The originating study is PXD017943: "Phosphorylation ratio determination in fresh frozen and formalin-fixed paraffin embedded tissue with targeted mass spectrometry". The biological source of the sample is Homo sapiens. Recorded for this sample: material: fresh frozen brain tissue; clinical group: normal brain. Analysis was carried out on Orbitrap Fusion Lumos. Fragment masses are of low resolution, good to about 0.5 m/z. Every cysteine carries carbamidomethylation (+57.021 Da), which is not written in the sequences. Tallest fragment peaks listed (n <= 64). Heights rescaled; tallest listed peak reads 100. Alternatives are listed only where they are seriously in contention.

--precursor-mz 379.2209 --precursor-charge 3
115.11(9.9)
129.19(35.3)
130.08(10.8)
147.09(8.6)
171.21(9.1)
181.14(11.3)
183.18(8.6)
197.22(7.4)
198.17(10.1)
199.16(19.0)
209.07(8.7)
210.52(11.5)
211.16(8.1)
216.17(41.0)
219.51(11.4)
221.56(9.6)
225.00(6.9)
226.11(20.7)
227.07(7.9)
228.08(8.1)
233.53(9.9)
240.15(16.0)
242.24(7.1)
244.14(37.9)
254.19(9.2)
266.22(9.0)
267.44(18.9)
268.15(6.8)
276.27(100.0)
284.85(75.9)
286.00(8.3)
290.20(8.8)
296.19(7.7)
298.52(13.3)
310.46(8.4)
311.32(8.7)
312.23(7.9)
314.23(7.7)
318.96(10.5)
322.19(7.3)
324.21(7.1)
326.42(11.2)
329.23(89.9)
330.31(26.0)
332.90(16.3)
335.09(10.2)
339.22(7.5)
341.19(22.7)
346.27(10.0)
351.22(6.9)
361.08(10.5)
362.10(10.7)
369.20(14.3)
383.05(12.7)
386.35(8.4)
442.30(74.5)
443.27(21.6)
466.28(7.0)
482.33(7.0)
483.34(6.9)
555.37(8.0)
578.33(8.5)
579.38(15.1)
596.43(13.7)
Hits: unknown
Neutral mass: 1134.641 Da